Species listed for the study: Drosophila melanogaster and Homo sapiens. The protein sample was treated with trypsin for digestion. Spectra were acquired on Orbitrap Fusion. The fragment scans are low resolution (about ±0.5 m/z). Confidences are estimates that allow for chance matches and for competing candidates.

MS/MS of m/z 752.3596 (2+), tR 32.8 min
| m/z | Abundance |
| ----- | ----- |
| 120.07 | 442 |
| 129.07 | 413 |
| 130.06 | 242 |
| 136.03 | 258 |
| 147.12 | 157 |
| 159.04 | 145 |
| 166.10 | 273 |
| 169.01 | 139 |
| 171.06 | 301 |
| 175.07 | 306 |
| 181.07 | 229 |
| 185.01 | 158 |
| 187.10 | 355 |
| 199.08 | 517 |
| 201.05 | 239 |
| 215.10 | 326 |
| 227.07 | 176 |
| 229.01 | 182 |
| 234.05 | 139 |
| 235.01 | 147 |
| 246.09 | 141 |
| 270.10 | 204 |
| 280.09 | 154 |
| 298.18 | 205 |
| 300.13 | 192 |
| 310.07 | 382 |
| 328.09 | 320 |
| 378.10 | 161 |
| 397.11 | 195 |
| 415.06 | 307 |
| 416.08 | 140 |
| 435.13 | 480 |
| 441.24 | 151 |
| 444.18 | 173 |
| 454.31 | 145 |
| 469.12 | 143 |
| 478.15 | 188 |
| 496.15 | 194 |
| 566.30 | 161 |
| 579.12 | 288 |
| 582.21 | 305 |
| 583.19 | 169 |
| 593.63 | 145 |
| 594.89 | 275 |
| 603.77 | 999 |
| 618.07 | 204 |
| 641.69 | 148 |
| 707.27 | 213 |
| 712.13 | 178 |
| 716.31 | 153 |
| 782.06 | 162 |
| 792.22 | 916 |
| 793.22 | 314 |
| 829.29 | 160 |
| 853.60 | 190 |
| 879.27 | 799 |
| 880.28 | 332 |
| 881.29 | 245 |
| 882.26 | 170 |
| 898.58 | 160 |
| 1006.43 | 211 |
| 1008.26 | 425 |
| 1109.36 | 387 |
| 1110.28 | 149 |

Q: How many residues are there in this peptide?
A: 14 amino acid residues.

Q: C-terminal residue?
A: The residue is lysine (K).

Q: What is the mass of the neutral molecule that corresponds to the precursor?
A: M = (m/z − 1.00728) × 2 = 1502.705 Da.

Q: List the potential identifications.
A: [Gln->pyro-Glu]-QWPTESPLFGGSSK, high

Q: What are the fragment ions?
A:
m/z 120.07: F immonium
m/z 129.07: y1-H2O
m/z 147.12: y1
m/z 159.04: W immonium
m/z 234.05: y2
m/z 270.10: a2
m/z 280.09: b2-H2O
m/z 298.18: b2
m/z 378.10: y4
m/z 435.13: y5
m/z 478.15: b4-H2O
m/z 496.15: b4
m/z 582.21: y6
m/z 603.77: y12++
m/z 712.13: b6
m/z 792.22: y8
m/z 793.22: y8 isotope
m/z 879.27: y9
m/z 880.28: y9 isotope
m/z 1008.26: y10
m/z 1109.36: y11
m/z 1110.28: y11 isotope

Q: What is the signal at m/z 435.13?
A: That peak, m/z 435.13, is y5: the last 5 residues (GGSSK), charge 1+.